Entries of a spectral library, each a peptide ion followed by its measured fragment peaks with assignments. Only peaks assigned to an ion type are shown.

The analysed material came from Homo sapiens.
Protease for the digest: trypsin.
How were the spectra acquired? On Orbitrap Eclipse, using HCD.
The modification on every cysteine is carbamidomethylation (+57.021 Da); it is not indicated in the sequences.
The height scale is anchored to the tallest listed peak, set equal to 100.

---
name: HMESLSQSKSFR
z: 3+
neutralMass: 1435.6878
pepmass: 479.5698
mass_to_charge: [110.0710,173.1282,175.1190,201.1236,216.0990,216.1339,233.0959,241.1118,261.0909,269.1073,269.1606,312.6779,322.1880,330.1134,343.1528,348.1232,367.7025,368.1953,380.1410,398.1517,409.2207,420.2241,467.1725,473.5688,476.7666,485.1830,520.2835,537.3169,570.2740,575.7992,580.2562,584.8041,598.2687,606.3376,624.3489,641.3235,641.8123,650.3251,667.2892,685.2987,735.3847,752.4073,821.4274,822.4163,839.4403,952.5272,1039.5621]
i: [76,18,20,9,7,7,11,9,14,41,6,14,10,8,6,16,13,17,10,10,73,22,18,29,8,41,22,39,12,14,20,31,35,6,100,6,5,39,27,16,11,27,8,14,50,10,22]
ion: ["Imm-H","SL-CO internal","y1","SL internal","SQ internal","SK internal","ME-CO internal","a2","ME internal","b2","y4++","y5++","y2","MES-H2O internal","b6++","MES internal","y6-H2O++","y6-NH3++","b3-H2O","b3","y3","y7++","b4-H2O","parent-H2O+++","y8++","b4","y9++","y4","a5","y10-H2O++","b5-H2O","y10++","b5","y5-H2O","y5","y11-H2O++","y11-NH3++","y11++","b6-H2O","b6","y6-NH3","y6","y7-H2O","y7-NH3","y7","y8","y9"]
Reliability: 99%